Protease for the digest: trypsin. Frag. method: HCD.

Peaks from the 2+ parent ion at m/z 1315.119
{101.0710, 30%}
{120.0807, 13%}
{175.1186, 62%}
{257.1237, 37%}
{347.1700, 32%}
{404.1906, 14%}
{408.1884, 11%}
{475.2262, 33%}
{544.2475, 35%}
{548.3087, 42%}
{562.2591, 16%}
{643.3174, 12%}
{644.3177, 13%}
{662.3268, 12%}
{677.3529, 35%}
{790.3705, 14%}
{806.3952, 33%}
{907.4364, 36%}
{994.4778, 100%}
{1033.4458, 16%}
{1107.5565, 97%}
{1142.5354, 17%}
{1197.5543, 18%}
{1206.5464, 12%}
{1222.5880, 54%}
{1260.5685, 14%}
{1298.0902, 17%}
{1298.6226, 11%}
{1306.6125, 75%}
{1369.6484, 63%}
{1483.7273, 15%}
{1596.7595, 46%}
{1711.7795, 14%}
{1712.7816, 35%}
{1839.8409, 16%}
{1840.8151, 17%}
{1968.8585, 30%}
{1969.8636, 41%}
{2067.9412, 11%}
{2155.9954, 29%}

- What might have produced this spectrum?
  AFQQSVEQDNLFDISTEEGSTKR (near certain, 99%)

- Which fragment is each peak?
  101.07 is Imm-Q, 120.08 is Imm-F, 175.12 is y(1), 257.12 is int. QQ, 347.17 is b(3), 404.19 is int. FQQ, 475.23 is b(4), 544.25 is b(5)-H2O, 548.31 is y(5), 562.26 is b(5), 643.32 is b(6)-H2O, 677.35 is y(6), 790.37 is b(7), 806.40 is y(7), 907.44 is y(8), 994.48 is y(9), 1033.45 is b(9), 1107.56 is y(10), 1197.55 is y(21)-NH3²⁺, 1222.59 is y(11), 1260.57 is b(11), 1306.61 is p-NH3²⁺, 1369.65 is y(12), 1596.76 is y(14), 1711.78 is y(15), 1839.84 is y(16), 2067.94 is y(18)

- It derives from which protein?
  Protein RRP5 homolog (PDCD11, Q14690), residues 22 to 44.

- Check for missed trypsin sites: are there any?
  The number of missed sites is 1: after K22.